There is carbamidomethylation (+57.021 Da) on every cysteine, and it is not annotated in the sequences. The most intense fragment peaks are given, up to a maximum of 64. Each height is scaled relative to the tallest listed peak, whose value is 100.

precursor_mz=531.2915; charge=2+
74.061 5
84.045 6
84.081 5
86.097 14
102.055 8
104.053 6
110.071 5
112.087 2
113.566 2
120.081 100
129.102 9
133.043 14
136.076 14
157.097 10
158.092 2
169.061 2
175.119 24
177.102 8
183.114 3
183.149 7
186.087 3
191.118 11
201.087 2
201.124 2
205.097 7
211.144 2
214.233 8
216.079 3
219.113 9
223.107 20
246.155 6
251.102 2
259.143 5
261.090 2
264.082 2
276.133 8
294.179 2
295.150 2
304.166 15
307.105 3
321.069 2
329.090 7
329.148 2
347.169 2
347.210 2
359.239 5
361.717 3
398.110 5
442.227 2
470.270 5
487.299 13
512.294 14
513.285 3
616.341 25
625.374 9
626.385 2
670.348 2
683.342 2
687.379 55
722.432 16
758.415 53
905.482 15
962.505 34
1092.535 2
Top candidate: VGFAAEQIAR, 0.99
PTMs: none; Elemental formula: C47H76N14O14; Theoretical neutral mass: 1060.5665 Da; Intensity explained: 71%; Backbone bonds with an ion: 9 of 9; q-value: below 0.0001; Source protein: Tumor suppressor candidate 3 (DPMN_116978, A0A9D4KPN3); Position in protein: 154-163; Residues the ladder does not order: none
Labelled peaks: 175.119 [y1], 246.155 [y2], 359.239 [y3], 487.299 [y4], 616.341 [y5], 687.379 [y6], 758.415 [y7], 905.482 [y8], 962.505 [y9], 157.097 [b2], 304.166 [b3], 158.092 [y1-NH3], 470.270 [y4-NH3], 670.348 [y6-NH3], 129.102 [a2], 177.102 [int(GF-CO)], 191.118 [int(FA-CO)], 201.087 [int(AE)], 205.097 [int(GF)], 219.113 [int(FA)], 276.133 [int(GFA)], 347.169 [int(GFAA)], 442.227 [int(AEQI)], 84.045 [imm. E-H2O], 86.097 [imm. L/I], 102.055 [imm. E], 112.087 [imm. R-NH3], 120.081 [imm. F]

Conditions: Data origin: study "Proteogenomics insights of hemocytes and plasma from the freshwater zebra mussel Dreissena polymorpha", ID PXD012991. The sample was obtained from Dreissena polymorpha. Protease for the digest: trypsin. Acquired on Q Exactive.